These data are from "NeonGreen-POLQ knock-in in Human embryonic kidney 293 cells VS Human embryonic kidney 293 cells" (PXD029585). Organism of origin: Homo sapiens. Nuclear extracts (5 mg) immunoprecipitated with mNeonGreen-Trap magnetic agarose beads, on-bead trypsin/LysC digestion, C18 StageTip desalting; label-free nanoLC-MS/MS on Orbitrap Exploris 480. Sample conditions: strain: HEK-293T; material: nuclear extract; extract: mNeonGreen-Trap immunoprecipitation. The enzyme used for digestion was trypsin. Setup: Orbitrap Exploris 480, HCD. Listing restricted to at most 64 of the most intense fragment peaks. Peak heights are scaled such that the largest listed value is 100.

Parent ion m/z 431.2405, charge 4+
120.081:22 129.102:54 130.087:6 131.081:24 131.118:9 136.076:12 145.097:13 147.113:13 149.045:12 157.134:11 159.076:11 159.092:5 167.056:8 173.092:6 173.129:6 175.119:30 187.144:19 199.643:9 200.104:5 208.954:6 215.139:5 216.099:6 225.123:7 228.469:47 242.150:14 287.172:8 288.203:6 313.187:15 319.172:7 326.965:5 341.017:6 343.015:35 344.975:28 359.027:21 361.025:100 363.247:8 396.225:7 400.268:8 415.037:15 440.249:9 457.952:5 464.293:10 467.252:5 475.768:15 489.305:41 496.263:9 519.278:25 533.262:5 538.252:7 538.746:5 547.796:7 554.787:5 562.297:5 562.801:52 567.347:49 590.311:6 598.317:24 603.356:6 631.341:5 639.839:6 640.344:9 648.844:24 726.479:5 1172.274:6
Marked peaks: 175.12 (y1+ +R), 496.26 (y4+ +HSP), 440.25 (y7++ +NLR), 475.77 (y8++ +A), 562.80 (y10++ +SS), 598.32 (y11++ +A), 648.84 (y12++ +T), 242.15 (b2+ +LQ), 313.19 (b3+ +A), 467.25 (y8-NH3++), 639.84 (y12-H2O++), 225.12 (b2-NH3+)
Matches:
- LQAITASSANLRHSPR, high
Mods: none
Elemental formula: C72H124N26O23
Theoretical neutral mass: 1720.9333 Da
Explained intensity: 21%
Bond coverage: 9 of 15
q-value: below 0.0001
Protein: Lysine-specific demethylase 2A (KDM2A, Q9Y2K7)
Protein's organism: Homo sapiens
Measured neutral mass: 1720.933 Da